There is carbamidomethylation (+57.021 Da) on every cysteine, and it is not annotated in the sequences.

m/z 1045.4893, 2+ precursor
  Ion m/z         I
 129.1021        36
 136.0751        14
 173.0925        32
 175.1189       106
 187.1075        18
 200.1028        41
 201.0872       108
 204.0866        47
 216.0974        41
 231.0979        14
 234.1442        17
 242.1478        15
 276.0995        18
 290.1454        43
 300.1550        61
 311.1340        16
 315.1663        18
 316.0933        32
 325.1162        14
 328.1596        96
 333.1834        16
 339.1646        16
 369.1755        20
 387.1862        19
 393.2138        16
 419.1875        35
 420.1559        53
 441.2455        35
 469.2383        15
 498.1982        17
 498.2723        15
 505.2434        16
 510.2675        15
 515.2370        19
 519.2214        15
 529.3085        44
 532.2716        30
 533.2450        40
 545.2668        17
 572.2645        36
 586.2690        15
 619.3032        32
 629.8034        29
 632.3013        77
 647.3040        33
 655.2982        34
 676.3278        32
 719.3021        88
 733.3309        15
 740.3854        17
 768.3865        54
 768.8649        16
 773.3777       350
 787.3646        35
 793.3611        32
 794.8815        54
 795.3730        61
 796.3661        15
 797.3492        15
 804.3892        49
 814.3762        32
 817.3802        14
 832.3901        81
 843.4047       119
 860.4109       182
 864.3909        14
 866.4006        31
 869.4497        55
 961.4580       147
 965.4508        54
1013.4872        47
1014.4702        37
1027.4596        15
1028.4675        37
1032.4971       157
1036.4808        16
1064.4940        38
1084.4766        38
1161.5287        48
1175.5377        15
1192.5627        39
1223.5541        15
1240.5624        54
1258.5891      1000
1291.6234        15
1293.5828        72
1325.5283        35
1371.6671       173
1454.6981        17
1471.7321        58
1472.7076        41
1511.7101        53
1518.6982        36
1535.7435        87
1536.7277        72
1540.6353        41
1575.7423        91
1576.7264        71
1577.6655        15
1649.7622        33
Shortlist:
  AEVSQGM(ox)LPEATSPGSLEDR | 99%
Formula: C85H140N24O35S; Calculated mass: 2088.9634 Da; Intensity explained: 59%; Backbone bonds with an ion: 18 of 19; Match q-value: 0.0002; Stretches of unproven order: A1-E2
Fragment matches:
175.1189,y1
290.1454,y2
419.1875,y3
532.2716,y4
619.3032,y5
676.3278,y6
773.3777,y7
860.4109,y8
961.4580,y9
1032.4971,y10
1161.5287,y11
1258.5891,y12
629.8034,y12++
1371.6671,y13
1518.6982,y14
1575.7423,y15
201.0872,b2
300.1550,b3
387.1862,b4
572.2645,b6
719.3021,b7
832.3901,b8
369.1755,b4-H2O
768.3865,b8-CH4SO
814.3762,b8-H2O
173.0925,a2
804.3892,a8
1013.4872,precursor-CH4SO++
1036.4808,precursor-H2O++
187.1075,internal VS
216.0974,internal SQ
315.1663,internal VSQ
420.1559,internal SQGM(ox)

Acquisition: The protease used was trypsin. Peptide fragmentation: HCD.